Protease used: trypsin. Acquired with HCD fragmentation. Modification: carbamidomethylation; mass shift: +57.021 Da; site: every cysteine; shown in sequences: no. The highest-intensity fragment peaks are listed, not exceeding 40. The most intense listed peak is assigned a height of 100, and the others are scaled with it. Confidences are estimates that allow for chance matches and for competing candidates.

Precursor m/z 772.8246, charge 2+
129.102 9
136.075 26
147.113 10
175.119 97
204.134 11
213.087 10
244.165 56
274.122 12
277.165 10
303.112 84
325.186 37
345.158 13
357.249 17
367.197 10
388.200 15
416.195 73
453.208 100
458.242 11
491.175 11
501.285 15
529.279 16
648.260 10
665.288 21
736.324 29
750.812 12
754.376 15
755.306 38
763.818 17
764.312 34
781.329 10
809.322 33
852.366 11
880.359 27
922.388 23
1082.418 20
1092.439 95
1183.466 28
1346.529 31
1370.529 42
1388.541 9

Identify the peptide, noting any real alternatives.
[+42.0106]-RYTCGEAPDYDR
Probability: 99%

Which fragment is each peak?
136.08	Y immonium
175.12	y_1
213.09	internal PD
345.16	b_2-NH3
453.21	y_3
491.18	internal PDYD
648.26	y_5-NH3
665.29	y_5
736.32	y_6
763.82	precursor-H2O(2+)
764.31	precursor-NH3(2+)
781.33	a_6
809.32	b_6
852.37	a_7
880.36	b_7
922.39	y_8
1082.42	y_9
1092.44	b_9
1183.47	y_10
1346.53	y_11
1370.53	b_11